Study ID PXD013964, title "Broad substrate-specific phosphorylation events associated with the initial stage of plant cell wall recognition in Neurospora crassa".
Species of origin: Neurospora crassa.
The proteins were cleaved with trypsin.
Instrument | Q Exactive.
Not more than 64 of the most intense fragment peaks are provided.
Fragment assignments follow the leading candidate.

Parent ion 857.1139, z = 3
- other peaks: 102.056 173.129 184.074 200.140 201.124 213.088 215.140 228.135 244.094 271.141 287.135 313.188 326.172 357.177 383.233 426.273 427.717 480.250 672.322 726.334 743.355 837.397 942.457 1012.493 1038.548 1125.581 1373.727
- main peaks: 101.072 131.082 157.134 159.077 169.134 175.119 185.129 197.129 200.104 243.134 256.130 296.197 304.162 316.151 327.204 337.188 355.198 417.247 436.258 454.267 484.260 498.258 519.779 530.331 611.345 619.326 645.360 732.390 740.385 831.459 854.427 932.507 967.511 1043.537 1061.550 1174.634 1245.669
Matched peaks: 101.072 (Q immonium) | 102.056 (E immonium) | 131.082 (a2) | 157.134 (LA-CO internal) | 159.077 (b2) | 169.134 (PV-CO internal) | 173.129 (TV-CO internal) | 175.119 (y1) | 185.129 (LA internal) | 197.129 (PV internal) | 200.104 (AQ internal) | 201.124 (TV internal) | 215.140 (IE-CO internal) | 228.135 (a3) | 243.134 (IE internal) | 244.094 (EN internal) | 256.130 (b3) | 271.141 (AQA internal) | 287.135 (y2-NH3) | 296.197 (PVV internal) | 304.162 (y2) | 313.188 (LAQ internal) | 316.151 (SDI internal) | 327.204 (a4) | 337.188 (b4-H2O) | 355.198 (b4) | 357.177 (IEN internal) | 383.233 (PVVS internal) | 417.247 (y3) | 426.273 (a5) | 436.258 (b5-H2O) | 454.267 (b5) | 498.258 (PVVSD internal) | 530.331 (y4) | 611.345 (PVVSDI internal) | 645.360 (y5) | 732.390 (y6) | 831.459 (y7) | 932.507 (y8) | 1012.493 (b10) | 1043.537 (y9-H2O) | 1061.550 (y9) | 1125.581 (b11) | 1174.634 (y10) | 1245.669 (y11) | 1373.727 (y12)
Matches: {"SAPVVSDIENLAQALETVSDLLER": "99%"}
Calculated mass: 2568.3283 Da
Mass error: -3.3 ppm
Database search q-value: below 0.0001
Protein match: Eukaryotic translation initiation factor 3 subunit F (1A9.200, Q9P748)
Precursor neutral mass: 2568.320 Da
Residues whose order the peaks leave open: S1-A2, S6-N10